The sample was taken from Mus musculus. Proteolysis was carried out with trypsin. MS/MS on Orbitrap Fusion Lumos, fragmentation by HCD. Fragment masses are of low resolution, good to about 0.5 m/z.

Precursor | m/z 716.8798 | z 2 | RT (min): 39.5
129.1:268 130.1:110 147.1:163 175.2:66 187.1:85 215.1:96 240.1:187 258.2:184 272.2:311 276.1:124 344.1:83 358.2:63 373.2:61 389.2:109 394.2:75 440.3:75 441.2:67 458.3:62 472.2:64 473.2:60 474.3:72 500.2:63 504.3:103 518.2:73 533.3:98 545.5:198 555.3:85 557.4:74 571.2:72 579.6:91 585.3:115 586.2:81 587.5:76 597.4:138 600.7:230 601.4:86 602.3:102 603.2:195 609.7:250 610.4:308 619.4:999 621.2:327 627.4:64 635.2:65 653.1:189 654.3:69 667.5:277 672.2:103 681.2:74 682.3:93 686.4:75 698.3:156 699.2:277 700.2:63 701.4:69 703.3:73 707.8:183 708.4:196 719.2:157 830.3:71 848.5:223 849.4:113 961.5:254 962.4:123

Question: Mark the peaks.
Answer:
* 667.5 = y11^2+
* 129.1 = y1-H2O
* 961.5 = y8
* 609.7 = y10^2+
* 848.5 = y7
* 545.5 = y9^2+
* 258.2 = y2-H2O
* 707.8 = parent-H2O^2+
* 147.1 = y1
* 276.1 = y2
* 962.4 = y8 isotope
* 585.3 = b5
* 849.4 = y7 isotope
* 389.2 = y3
* 504.3 = y4
* 215.1 = b2
* 187.1 = a2
* 344.1 = b3
* 686.4 = a6
* 557.4 = a5
* 830.3 = y7-H2O
* 701.4 = y6-H2O
* 472.2 = b4

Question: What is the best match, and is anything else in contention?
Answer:
- VDEKLESKDIEK 0.99

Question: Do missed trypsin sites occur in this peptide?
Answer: 2, C-terminal to K4 and K8.